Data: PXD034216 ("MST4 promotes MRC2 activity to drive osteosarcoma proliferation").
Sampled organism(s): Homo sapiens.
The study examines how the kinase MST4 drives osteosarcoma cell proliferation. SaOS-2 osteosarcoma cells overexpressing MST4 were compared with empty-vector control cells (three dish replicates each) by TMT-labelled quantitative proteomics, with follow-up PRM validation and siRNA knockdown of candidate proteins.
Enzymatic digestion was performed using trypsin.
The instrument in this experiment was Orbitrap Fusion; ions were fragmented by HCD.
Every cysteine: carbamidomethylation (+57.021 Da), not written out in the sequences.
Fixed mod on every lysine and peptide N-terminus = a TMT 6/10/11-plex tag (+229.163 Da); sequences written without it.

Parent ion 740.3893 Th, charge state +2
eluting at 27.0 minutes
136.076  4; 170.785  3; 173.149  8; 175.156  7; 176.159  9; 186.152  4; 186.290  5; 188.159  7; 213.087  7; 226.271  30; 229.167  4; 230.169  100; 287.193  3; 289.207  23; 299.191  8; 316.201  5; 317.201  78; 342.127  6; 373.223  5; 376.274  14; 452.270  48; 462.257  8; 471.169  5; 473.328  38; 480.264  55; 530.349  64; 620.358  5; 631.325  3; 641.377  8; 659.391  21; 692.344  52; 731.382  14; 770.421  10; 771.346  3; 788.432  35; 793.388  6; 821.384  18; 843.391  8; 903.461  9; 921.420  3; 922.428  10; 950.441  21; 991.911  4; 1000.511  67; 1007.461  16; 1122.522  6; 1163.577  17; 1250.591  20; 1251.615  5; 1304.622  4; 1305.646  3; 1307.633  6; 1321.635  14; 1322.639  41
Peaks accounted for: {"y1+": 376.27, "y2+": 473.33, "y3+": 530.35, "y4+": 659.39, "y5+": 788.43, "y6+": 903.46, "y7+": 1000.51, "y8+": 1163.58, "b1+": 317.20, "b2+": 480.26, "b4+": 692.34, "b5+": 821.38, "y4-H2O+": 641.38, "y5-H2O+": 770.42, "b2-H2O+": 462.26, "a1+": 289.21, "a2+": 452.27, "a5+": 793.39, "prec-H2O++": 731.38, "internal PD": 213.09, "internal PDE": 342.13, "internal PDEE": 471.17, "imm(Y)": 136.08, "cleaved tag": 230.17}
Best match: SYPDEEGPK
Posterior probability: 99%
Modified residues: only the fixed ones
Elemental formula: C60[13C]8H104N12[15N]2O22
Monoisotopic mass: 1478.7659 Da
Error: -1.2 ppm
Intensity explained: 72%
Bond coverage: 8 of 8
Organism: Homo sapiens
Neutral mass: 1478.764 Da